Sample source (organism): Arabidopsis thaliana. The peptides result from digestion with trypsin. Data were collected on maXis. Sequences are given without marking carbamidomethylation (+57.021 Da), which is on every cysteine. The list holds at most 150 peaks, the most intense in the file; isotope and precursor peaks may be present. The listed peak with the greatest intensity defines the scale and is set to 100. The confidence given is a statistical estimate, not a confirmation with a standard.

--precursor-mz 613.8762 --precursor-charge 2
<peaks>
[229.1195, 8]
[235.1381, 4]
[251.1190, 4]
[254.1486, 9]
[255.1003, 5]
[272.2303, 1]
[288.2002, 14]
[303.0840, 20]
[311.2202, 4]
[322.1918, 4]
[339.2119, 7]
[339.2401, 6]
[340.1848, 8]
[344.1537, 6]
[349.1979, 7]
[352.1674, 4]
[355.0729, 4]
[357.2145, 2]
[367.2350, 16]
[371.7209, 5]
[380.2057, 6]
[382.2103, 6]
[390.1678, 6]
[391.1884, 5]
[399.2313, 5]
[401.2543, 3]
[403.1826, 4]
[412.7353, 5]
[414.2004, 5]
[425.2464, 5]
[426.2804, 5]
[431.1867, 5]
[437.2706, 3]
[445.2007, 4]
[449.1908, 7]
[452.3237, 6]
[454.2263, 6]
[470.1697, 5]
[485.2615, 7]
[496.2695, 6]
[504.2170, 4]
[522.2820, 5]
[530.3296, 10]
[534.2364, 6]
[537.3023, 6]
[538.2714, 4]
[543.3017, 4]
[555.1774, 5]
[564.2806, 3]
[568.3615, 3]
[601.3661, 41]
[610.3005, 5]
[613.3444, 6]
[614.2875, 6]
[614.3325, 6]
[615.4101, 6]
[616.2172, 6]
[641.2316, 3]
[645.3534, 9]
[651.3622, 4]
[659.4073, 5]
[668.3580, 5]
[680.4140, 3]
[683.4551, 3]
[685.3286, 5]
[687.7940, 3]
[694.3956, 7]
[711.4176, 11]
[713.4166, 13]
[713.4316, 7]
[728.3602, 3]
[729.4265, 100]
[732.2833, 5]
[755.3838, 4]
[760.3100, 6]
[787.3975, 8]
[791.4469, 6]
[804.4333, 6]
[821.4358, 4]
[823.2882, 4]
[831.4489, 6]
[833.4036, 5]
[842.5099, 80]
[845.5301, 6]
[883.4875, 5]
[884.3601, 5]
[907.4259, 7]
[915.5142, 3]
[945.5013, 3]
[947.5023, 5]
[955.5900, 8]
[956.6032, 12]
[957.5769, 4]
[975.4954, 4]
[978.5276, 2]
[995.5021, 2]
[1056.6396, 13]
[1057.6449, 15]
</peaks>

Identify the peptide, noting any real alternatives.
GITLLQALELR
Est. probability: 0.99

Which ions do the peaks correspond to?
- 254.1486: b3-H2O+
- 288.2002: y2+
- 367.2350: b4-H2O+
- 399.2313: y3-H2O+
- 530.3296: y4+
- 601.3661: y5+
- 711.4176: y6-H2O+
- 729.4265: y6+
- 842.5099: y7+
- 955.5900: y8+
- 1056.6396: y9+
- 1057.6449: y9+ M+1

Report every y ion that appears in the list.
y2, y4, y5, y6, y7, y8 and y9.